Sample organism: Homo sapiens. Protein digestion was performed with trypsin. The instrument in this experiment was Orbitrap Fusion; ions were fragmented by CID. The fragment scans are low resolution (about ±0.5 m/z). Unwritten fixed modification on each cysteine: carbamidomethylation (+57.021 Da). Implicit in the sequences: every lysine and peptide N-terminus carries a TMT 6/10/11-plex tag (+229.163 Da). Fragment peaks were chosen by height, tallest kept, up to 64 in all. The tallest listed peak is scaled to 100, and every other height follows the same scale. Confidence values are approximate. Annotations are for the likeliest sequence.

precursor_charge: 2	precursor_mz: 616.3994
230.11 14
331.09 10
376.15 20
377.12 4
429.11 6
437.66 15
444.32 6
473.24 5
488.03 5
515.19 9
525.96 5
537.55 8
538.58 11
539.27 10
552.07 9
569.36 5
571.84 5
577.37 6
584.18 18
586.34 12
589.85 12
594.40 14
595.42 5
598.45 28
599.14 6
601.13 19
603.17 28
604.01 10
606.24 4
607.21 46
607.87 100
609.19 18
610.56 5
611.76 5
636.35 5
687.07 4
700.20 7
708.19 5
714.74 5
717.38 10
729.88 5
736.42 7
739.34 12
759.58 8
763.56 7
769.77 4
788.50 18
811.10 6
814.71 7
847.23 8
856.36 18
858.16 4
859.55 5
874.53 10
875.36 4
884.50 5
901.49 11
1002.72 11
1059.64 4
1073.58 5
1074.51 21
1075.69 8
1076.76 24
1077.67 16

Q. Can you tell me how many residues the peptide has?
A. Number of residues: 7.

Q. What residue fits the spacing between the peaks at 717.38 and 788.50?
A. The peaks are 71.12 apart, matching alanine (A) with residue mass 71.04.

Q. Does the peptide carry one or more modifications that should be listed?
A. No modification to report.

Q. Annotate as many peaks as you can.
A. y1 +K = 376.15, y4 +ANR = 717.38, y5 +A = 788.50, y6 +I = 901.49, b1 +T = 331.09, b2 +I = 444.32, b3 +A = 515.19, b4 +A = 586.34, b6 +NR = 856.36, y6-NH3 = 884.50, p-H2O²⁺ = 607.21, y1 isotope = 377.12

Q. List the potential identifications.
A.
1. TIAANRK (confidence 98%)

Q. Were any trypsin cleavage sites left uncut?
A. n = 1; after R6.